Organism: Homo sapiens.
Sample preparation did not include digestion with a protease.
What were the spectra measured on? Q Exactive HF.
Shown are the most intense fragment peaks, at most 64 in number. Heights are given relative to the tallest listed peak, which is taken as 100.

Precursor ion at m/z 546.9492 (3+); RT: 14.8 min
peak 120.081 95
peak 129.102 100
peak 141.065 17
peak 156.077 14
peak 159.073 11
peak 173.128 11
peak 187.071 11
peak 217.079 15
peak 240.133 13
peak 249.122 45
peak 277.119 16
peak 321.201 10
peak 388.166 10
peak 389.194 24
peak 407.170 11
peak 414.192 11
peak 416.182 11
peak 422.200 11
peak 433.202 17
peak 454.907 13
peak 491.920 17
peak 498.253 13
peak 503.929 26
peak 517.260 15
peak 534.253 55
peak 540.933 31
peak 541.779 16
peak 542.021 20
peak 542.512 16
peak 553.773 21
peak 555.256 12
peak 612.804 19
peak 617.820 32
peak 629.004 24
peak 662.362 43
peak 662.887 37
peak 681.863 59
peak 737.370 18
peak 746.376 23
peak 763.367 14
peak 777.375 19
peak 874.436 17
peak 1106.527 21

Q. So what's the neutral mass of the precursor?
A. 1637.826 Da, calculated as (m/z − 1.00728) × 3.

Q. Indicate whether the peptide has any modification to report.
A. None to report.

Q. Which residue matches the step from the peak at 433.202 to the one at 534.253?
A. For a gap of 101.051, the match is threonine (T), with residue mass 101.048.

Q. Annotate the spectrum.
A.
* 433.202 = y3
* 534.253 = y4
* 777.375 = y6
* 389.194 = y6²⁺
* 1106.527 = y9
* 553.773 = y9²⁺
* 617.820 = y10²⁺
* 681.863 = y11²⁺
* 746.376 = y12²⁺
* 277.119 = b2
* 416.182 = y3-NH3
* 737.370 = y12-H2O²⁺
* 249.122 = a2
* 120.081 = immonium F

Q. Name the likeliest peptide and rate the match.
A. {"FEKKSLEDKTERE": "very high"}

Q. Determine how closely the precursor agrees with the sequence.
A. Taking 546.9493 as the calculated m/z, the error equals -0.2 ppm.

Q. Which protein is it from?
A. Prothrombin (F2, P00734), residues 342 to 354.

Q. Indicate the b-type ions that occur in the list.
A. b2.